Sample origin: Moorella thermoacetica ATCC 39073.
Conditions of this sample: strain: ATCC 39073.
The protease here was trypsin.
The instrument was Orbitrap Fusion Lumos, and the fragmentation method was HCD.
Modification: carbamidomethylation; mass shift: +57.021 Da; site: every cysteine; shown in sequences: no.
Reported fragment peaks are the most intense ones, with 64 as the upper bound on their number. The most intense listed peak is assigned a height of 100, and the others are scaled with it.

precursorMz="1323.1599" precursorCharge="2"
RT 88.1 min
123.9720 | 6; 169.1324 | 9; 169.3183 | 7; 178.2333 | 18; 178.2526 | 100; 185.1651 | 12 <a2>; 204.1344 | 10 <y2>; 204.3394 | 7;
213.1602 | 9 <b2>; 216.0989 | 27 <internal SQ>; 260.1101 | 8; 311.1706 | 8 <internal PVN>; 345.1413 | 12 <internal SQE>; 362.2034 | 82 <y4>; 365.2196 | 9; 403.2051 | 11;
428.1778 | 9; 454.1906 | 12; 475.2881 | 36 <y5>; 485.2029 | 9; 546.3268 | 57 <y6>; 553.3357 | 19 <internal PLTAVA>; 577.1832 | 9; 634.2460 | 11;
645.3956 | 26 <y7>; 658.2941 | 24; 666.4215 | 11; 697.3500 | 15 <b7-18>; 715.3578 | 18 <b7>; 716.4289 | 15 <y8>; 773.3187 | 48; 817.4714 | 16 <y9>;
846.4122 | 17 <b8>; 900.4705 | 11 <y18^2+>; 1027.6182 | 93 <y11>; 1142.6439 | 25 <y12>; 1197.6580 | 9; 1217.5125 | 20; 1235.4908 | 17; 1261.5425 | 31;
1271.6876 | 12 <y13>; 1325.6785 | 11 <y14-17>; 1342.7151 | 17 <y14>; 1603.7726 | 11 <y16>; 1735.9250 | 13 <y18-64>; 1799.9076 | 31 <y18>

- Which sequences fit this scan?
  * LVSQETGMPVNM[+15.9949]AEDPLTAVAIGTGK | confident, 99%

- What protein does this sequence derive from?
  Cell shape-determining protein MreB (mreB, Q2RL22), residues 302 to 327 (other genes whose proteins hold it: 2).